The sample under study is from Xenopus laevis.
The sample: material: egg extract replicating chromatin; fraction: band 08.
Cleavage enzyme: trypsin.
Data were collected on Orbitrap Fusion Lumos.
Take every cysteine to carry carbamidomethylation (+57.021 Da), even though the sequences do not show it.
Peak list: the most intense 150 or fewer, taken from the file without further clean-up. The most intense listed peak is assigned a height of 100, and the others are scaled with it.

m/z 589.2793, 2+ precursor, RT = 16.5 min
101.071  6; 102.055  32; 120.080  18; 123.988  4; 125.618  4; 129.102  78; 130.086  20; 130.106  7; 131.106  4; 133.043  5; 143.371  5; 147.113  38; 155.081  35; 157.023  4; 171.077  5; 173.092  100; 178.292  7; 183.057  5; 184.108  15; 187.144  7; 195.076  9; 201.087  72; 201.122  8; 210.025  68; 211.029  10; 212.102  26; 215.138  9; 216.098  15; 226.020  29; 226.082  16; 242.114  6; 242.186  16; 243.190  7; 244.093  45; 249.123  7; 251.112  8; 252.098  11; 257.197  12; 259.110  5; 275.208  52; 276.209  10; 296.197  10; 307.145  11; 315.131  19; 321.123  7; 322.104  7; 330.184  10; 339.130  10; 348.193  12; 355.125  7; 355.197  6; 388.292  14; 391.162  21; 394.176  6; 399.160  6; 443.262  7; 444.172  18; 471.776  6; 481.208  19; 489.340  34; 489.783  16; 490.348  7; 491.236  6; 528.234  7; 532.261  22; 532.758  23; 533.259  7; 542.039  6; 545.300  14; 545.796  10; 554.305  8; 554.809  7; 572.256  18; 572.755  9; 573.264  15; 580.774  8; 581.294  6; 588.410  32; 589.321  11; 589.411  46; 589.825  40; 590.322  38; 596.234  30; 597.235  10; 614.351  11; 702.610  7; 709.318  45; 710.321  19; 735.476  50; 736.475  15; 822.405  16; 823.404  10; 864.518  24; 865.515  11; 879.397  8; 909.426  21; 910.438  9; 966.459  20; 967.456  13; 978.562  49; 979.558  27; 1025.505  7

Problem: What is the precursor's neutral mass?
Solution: The neutral mass is 1176.544 Da, from (m/z − 1.00728) × 2.

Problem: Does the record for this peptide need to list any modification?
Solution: No modification to report.

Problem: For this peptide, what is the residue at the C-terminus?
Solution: That is lysine (K).

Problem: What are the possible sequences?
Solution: NPGSLLDSSCK
Posterior probability: 99%

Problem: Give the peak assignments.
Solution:
129.10 → y1-18
130.09 → y1-17
130.11 → y1-18+i
133.04 → immonium C(cam)
147.11 → y1
184.11 → a2
195.08 → b2-17
212.10 → b2
242.11 → internal PGS
251.11 → b3-18
252.10 → b3-17
307.15 → y2
339.13 → b4-17
355.20 → internal PGSL
394.18 → y3
481.21 → y4
532.26 → y10(2+)
532.76 → y10(2+)+i
533.26 → y10(2+)+2i
580.77 → precursor-17(2+)
596.23 → y5
597.24 → y5+i
709.32 → y6
710.32 → y6+i
822.41 → y7
823.40 → y7+i
909.43 → y8
966.46 → y9
967.46 → y9+i

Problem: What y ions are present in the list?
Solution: y1, y2, y3, y4, y5, y6, y7, y8, y9 and y10.